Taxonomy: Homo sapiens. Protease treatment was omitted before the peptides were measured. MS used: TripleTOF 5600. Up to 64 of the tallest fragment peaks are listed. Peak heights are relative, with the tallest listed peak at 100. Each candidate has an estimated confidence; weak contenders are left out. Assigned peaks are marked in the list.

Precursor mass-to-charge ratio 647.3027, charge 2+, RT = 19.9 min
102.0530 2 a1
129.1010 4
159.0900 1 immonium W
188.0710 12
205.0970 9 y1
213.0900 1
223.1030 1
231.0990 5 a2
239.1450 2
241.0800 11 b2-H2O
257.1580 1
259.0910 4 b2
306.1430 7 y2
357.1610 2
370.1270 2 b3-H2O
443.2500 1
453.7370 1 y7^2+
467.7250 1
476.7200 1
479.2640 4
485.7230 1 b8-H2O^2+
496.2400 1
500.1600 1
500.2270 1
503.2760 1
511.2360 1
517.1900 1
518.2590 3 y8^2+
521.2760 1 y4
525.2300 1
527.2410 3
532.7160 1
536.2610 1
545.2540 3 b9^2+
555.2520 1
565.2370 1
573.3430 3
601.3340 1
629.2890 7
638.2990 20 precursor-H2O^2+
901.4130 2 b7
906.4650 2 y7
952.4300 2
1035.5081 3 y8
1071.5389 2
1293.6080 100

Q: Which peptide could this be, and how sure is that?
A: EEEEKQKSTW 0.90